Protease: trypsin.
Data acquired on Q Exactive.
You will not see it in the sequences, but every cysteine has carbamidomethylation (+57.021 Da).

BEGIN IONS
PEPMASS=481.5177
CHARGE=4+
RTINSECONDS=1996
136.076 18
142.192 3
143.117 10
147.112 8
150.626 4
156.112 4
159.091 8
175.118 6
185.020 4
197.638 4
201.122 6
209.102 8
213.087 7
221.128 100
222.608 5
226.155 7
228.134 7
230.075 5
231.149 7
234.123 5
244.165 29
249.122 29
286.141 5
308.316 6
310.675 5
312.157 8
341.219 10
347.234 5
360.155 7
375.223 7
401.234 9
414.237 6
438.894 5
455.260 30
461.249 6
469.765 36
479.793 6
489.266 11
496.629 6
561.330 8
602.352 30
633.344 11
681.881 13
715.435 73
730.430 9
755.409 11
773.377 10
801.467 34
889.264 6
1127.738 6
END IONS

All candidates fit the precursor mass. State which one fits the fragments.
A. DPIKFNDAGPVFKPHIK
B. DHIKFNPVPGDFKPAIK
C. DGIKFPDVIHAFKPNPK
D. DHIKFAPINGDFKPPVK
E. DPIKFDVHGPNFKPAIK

C; DGIKFPDVIHAFKPNPK. Matched b and y ions stand at 2 for A, 1 for B, 14 for C, 1 for D and 2 for E.

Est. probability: 0.99
Explained peaks:
y1 147.112
y2-H2O 226.155
y4 2+ 228.134
y2 244.165
b3 286.141
internal-PDV 312.157
internal-FPD 360.155
y7 2+ 401.234
b4 414.237
y4 455.260
y8-NH3 2+ 461.249
y8 2+ 469.765
y11 2+ 633.344
y12 2+ 681.881
y6 730.430
y13 2+ 755.409
b7 773.377
y7 801.467